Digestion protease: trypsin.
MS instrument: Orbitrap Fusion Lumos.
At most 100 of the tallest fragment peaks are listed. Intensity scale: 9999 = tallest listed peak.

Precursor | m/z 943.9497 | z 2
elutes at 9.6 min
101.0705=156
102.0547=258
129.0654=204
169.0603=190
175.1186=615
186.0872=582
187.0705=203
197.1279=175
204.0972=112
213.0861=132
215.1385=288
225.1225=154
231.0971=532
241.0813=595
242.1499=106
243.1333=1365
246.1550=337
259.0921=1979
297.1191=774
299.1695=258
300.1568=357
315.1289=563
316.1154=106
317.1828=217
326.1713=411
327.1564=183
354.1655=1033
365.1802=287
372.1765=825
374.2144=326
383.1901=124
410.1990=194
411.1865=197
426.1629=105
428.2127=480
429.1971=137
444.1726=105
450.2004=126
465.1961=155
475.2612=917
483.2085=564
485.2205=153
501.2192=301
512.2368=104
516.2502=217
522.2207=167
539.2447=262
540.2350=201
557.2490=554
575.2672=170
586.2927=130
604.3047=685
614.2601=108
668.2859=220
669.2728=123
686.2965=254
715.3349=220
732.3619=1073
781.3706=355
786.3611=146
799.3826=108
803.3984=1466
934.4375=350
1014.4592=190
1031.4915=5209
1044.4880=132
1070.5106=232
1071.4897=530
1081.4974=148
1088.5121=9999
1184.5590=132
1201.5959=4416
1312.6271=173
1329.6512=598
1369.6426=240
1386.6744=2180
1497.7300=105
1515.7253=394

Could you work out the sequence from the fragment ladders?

The neutral mass is 1885.885 Da for the 2+ precursor at m/z 943.9497.

y ladder as read from the C-terminus, with water plus a proton (19.018) as the base:
y1 175.1186: +156.1008 = R
y2 246.1550: +71.0364 = A
y3 374.2144: +128.0594 = Q
y4 475.2612: +101.0468 = T
y5 604.3047: +129.0435 = E
y6 732.3619: +128.0572 = Q
y7 803.3984: +71.0365 = A
y8 934.4375: +131.0391 = M
y9 1031.4915: +97.0540 = P
y10 1088.5121: +57.0206 = G
y11 1201.5959: +113.0838 = L/I
y12 1329.6512: +128.0553 = Q
y13 1386.6744: +57.0232 = G
y14 1515.7253: +129.0509 = E
Intact peptide (MH+) less the final y ion: 371.17 = an open gap

Take a proton (1.007) as the start and read the b series from the N-terminus:
b2 259.0921: +258.0848 = maybe E + E
b3 372.1765: +113.0844 = L/I
b4 501.2192: +129.0427 = E
b6 686.2965: +185.0773 = a gap that could be A + N, or G + Q
b7 799.3826: +113.0861 = L/I

Together the steps give [258.0848]LEGQLGPMAQETQAR, with each open stretch written as its mass. L stands for leucine or isoleucine, which have the same mass.

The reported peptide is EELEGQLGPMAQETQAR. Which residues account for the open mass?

EE weighs 258.085, for the gap of 258.0848.
Total: 1885.884 Da calculated, 1885.885 Da from the precursor.

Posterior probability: 0.99
Annotation: imm(Q) at 101.0705, a1 at 102.0547, int(EG-H2O) at 169.0603, y1 at 175.1186, int(GQ) at 186.0872, int(EG) at 187.0705, int(EL-CO) at 215.1385, int(EL-H2O) at 225.1225, a2 at 231.0971, b2-H2O at 241.0813, int(QL) at 242.1499, int(EL) at 243.1333, y2 at 246.1550, b2 at 259.0921, int(EGQ-H2O) at 297.1191, int(GQL) at 299.1695, int(LEG) at 300.1568, int(EGQ) at 315.1289, b3-H2O at 354.1655, b3 at 372.1765, y3 at 374.2144, int(LEGQ) at 428.2127, int(ELEG) at 429.1971, y4 at 475.2612, b4-H2O at 483.2085, b4 at 501.2192, y9^2 at 516.2502, b5-H2O at 540.2350, y5-H2O at 586.2927, y5 at 604.3047, b6-H2O at 668.2859, b6-NH3 at 669.2728, b6 at 686.2965, y6-NH3 at 715.3349, y6 at 732.3619, b7-H2O at 781.3706, b7 at 799.3826, y7 at 803.3984, y8 at 934.4375, y9-NH3 at 1014.4592, y9 at 1031.4915, y10-H2O at 1070.5106, y10-NH3 at 1071.4897, y10 at 1088.5121, y11-NH3 at 1184.5590, y11 at 1201.5959, y12-NH3 at 1312.6271, y12 at 1329.6512, y13-NH3 at 1369.6426, y13 at 1386.6744, y14 at 1515.7253